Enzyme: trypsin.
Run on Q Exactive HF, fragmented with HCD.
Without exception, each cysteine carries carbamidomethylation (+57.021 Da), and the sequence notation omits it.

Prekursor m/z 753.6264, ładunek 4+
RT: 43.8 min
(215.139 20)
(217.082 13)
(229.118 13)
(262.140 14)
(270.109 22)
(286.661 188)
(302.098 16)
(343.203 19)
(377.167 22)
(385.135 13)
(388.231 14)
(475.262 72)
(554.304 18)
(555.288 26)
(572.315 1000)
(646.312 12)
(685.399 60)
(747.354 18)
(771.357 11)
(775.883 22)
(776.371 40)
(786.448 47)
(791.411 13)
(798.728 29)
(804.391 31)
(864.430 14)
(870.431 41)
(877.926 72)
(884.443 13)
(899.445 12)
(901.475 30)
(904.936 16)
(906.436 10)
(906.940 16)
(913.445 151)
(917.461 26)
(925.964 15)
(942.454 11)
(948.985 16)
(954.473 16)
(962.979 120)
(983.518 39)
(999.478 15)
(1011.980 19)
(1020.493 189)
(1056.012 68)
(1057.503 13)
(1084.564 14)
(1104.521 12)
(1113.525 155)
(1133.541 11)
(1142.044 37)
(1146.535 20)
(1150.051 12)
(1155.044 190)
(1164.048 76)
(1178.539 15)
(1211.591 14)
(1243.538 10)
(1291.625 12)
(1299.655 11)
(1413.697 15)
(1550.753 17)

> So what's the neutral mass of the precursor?
The calculation (m/z − 1.00728) × 4 returns 3010.476 Da.

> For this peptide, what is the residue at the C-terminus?
Arginine, written R.

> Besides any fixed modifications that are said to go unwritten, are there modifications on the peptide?
None to report.

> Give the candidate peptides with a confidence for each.
  DLDDGRVVITSQNHGFAVDADTLPSNVR | firm

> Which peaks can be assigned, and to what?
y3+ = 388.231 | y4+ = 475.262 | y5+ = 572.315 | y5++ = 286.661 | y6+ = 685.399 | y6++ = 343.203 | y7+ = 786.448 | y8+ = 901.475 | b2+ = 229.118 | b7+ = 771.357 | b8+ = 870.431 | b9+ = 983.518 | b10+ = 1084.564 | b12+ = 1299.655 | b13+ = 1413.697 | b14+ = 1550.753 | b14++ = 775.883 | b15++ = 804.391 | b16++ = 877.926 | b17++ = 913.445 | b18++ = 962.979 | b19++ = 1020.493 | b20++ = 1056.012 | b21++ = 1113.525 | b22++ = 1164.048 | b22+++ = 776.371 | y5-H2O+ = 554.304 | y5-NH3+ = 555.288 | y8-NH3+ = 884.443 | b17-NH3++ = 904.936 | b18-NH3++ = 954.473 | b19-NH3++ = 1011.980 | b21-H2O++ = 1104.521 | b22-H2O++ = 1155.044 | b23-H2O++ = 1211.591 | internal-IT = 215.139 | internal-DT = 217.082 | internal-DAD = 302.098

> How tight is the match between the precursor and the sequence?
Against the calculated m/z of 753.6259, the error is +0.7 ppm.

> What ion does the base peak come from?
The identity of the m/z 572.315 peak is y5+: the last 5 residues (PSNVR), charge 1+.